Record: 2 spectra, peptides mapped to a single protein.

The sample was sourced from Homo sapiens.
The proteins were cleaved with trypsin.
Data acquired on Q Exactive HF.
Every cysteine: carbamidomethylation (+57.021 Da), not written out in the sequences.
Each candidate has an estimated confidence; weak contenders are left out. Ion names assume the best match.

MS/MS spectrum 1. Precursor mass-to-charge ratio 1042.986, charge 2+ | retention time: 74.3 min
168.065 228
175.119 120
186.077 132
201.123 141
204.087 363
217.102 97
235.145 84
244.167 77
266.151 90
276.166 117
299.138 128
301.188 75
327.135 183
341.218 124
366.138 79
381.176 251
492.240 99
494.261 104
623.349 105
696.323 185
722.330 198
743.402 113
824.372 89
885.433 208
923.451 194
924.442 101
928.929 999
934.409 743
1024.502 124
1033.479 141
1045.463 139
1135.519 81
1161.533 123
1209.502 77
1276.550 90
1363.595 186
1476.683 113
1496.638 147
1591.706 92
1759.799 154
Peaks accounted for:
175.119 y(1)
201.123 a(2)
266.151 internal PPA
276.166 y(2)
381.176 internal PPAD
492.240 y(4)
494.261 b(5)
722.330 y(6)
928.929 y(17)++
934.409 y(8)
1033.479 y(9)
1161.533 y(10)
1276.550 y(11)
1363.595 y(12)
1476.683 y(13)
1591.706 y(14)
1759.799 y(16)
Possible identities:
- DIPPADLSDQVPDTESETR | very strong

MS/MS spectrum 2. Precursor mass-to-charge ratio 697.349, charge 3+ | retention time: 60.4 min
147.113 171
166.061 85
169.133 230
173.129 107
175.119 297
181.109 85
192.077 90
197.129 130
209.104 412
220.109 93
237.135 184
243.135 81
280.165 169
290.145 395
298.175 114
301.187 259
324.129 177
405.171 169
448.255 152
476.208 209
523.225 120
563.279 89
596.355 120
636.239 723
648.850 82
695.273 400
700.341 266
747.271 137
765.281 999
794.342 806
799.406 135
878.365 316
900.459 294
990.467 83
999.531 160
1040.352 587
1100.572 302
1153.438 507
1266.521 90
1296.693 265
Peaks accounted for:
147.113 y(1)
169.133 internal VP-CO
181.109 a(2)
197.129 internal VP
209.104 b(2)
237.135 internal VH
280.165 internal PVT-H2O
298.175 internal PVT
301.187 y(3)
324.129 b(3)
448.255 y(4)
523.225 b(5)
563.279 y(5)
648.850 y(12)++
695.273 b(7)
700.341 y(6)
794.342 b(8)
799.406 y(7)
900.459 y(8)
990.467 b(10)
999.531 y(9)
1100.572 y(10)
1296.693 y(12)
Possible identities:
- AHDAQGDVPVTVTVHDFPGK | very strong

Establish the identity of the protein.
Complement C3 (C3, P01024).